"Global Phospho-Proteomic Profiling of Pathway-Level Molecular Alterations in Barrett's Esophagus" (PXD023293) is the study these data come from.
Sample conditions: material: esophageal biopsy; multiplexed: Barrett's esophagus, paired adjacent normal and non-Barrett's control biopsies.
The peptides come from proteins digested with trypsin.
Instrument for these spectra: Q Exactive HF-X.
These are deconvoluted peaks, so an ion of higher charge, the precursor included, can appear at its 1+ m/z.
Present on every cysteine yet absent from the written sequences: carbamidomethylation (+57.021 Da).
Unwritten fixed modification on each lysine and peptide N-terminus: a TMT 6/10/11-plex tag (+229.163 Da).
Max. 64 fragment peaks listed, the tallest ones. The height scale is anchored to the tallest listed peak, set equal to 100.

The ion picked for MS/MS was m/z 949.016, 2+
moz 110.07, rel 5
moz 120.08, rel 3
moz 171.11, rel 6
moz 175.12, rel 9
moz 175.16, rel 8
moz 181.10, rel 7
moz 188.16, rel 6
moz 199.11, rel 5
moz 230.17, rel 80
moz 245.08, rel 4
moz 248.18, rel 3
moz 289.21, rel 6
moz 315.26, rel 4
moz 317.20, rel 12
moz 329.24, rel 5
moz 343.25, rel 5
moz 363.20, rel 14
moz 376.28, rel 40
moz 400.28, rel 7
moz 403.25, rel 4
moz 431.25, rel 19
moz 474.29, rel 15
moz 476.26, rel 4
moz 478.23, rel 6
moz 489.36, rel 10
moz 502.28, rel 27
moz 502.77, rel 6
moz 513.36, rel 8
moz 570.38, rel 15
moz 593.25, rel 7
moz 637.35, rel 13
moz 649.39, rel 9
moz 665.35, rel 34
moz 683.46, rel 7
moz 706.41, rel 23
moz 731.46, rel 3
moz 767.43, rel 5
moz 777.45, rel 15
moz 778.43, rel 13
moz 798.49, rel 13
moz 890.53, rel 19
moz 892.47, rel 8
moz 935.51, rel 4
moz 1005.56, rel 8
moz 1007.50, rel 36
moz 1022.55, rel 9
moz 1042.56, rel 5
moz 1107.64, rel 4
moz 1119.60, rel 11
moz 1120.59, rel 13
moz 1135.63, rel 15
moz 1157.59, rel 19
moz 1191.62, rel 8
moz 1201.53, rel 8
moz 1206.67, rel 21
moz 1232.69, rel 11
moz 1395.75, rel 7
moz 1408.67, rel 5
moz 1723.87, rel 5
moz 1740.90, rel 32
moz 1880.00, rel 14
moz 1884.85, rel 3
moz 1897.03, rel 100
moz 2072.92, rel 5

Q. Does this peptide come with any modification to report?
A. The answer is no.

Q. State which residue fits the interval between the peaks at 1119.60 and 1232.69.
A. The residue mass of leucine or isoleucine (L/I) is 113.08, which matches the gap of 113.09.

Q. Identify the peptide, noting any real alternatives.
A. SNAYLNDLAGCIK (confidence 0.99)

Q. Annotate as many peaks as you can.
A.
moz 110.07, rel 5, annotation none
moz 120.08, rel 3, annotation none
moz 171.11, rel 6, annotation none
moz 175.12, rel 9, annotation none
moz 175.16, rel 8, annotation none
moz 181.10, rel 7, annotation none
moz 188.16, rel 6, annotation none
moz 199.11, rel 5, annotation none
moz 230.17, rel 80, annotation cleaved tag
moz 245.08, rel 4, annotation none
moz 248.18, rel 3, annotation none
moz 289.21, rel 6, annotation a1
moz 315.26, rel 4, annotation none
moz 317.20, rel 12, annotation b1
moz 329.24, rel 5, annotation none
moz 343.25, rel 5, annotation none
moz 363.20, rel 14, annotation none
moz 376.28, rel 40, annotation y1
moz 400.28, rel 7, annotation none
moz 403.25, rel 4, annotation a2
moz 431.25, rel 19, annotation b2
moz 474.29, rel 15, annotation a3
moz 476.26, rel 4, annotation none
moz 478.23, rel 6, annotation none
moz 489.36, rel 10, annotation y2
moz 502.28, rel 27, annotation b3
moz 502.77, rel 6, annotation none
moz 513.36, rel 8, annotation none
moz 570.38, rel 15, annotation none
moz 593.25, rel 7, annotation none
moz 637.35, rel 13, annotation a4
moz 649.39, rel 9, annotation y3
moz 665.35, rel 34, annotation b4
moz 683.46, rel 7, annotation none
moz 706.41, rel 23, annotation y4
moz 731.46, rel 3, annotation none
moz 767.43, rel 5, annotation none
moz 777.45, rel 15, annotation y5
moz 778.43, rel 13, annotation b5
moz 798.49, rel 13, annotation none
moz 890.53, rel 19, annotation y6
moz 892.47, rel 8, annotation b6
moz 935.51, rel 4, annotation none
moz 1005.56, rel 8, annotation y7
moz 1007.50, rel 36, annotation b7
moz 1022.55, rel 9, annotation none
moz 1042.56, rel 5, annotation none
moz 1107.64, rel 4, annotation none
moz 1119.60, rel 11, annotation y8
moz 1120.59, rel 13, annotation b8
moz 1135.63, rel 15, annotation none
moz 1157.59, rel 19, annotation none
moz 1191.62, rel 8, annotation b9
moz 1201.53, rel 8, annotation none
moz 1206.67, rel 21, annotation none
moz 1232.69, rel 11, annotation y9
moz 1395.75, rel 7, annotation y10
moz 1408.67, rel 5, annotation b11
moz 1723.87, rel 5, annotation none
moz 1740.90, rel 32, annotation none
moz 1880.00, rel 14, annotation none
moz 1884.85, rel 3, annotation none
moz 1897.03, rel 100, annotation parent
moz 2072.92, rel 5, annotation none

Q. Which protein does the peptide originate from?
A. Aldehyde dehydrogenase 1A1 (ALDH1A1, P00352), residues 116 to 128.